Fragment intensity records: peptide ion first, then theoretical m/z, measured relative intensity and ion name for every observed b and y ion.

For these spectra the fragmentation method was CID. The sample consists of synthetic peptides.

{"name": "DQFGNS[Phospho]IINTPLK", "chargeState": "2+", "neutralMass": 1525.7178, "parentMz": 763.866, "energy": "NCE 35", "mass_to_charge": [244.093, 260.197, 343.216, 357.250, 391.161, 399.758, 448.183, 458.297, 483.257, 540.278, 562.226, 568.789, 572.340, 642.323, 685.424, 706.353, 798.508, 842.308, 955.392, 965.507, 1069.435, 1079.550, 1136.571, 1170.483, 1267.535, 1283.640, 1380.620], "intensity": [17, 8, 2, 36, 16, 4, 3, 35, 2, 3, 6, 8, 61, 100, 62, 66, 19, 3, 4, 13, 9, 6, 40, 17, 4, 39, 11], "label": ["b2", "y2", "y6^2", "y3", "b3", "y7^2", "b4", "y4", "y8^2", "y9^2", "b5", "y10^2", "y5", "y11^2", "y6", "y12^2", "y7", "b7", "b8", "y8", "b9", "y9", "y10", "b10", "b11", "y11", "b12"]}

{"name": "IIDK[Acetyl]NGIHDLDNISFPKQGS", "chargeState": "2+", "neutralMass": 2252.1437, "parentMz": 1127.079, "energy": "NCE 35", "mass_to_charge": [419.225, 512.308, 516.278, 581.317, 626.351, 663.346, 683.372, 729.355, 750.378, 752.394, 796.456, 863.462, 869.444, 871.429, 933.515, 956.482, 977.505, 982.018, 1013.995, 1046.047, 1048.542, 1070.537, 1074.558, 1092.532, 1161.626, 1205.616, 1276.653, 1320.643, 1390.696, 1457.702, 1503.780, 1570.786, 1590.812, 1627.807, 1737.881, 1741.850, 1963.028], "intensity": [3, 8, 89, 4, 6, 13, 3, 4, 21, 2, 3, 21, 3, 4, 23, 21, 37, 15, 12, 48, 24, 35, 21, 15, 14, 20, 43, 24, 35, 25, 60, 4, 33, 9, 100, 3, 6], "label": ["y4", "b4", "y5", "b10^2", "b5", "y6", "b6", "y13^2", "y7", "b13^2", "b7", "y8", "b15^2", "y16^2", "b8", "y17^2", "y9", "b17^2", "y18^2", "b18^2", "b9", "y19^2", "b19^2", "y10", "b10", "y11", "b11", "y12", "b12", "y13", "b13", "y14", "b14", "y15", "b15", "y16", "b17"]}

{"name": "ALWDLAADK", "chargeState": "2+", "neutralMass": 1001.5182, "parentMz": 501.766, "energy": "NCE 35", "mass_to_charge": [185.128, 262.140, 333.177, 371.208, 404.214, 409.706, 466.248, 486.235, 517.298, 599.319, 632.325, 670.356, 741.393, 818.404, 856.420], "intensity": [20, 3, 6, 11, 9, 42, 5, 15, 6, 6, 21, 7, 3, 100, 2], "label": ["b2", "y2", "y3", "b3", "y4", "y7^2", "y8^2", "b4", "y5", "b5", "y6", "b6", "b7", "y7", "b8"]}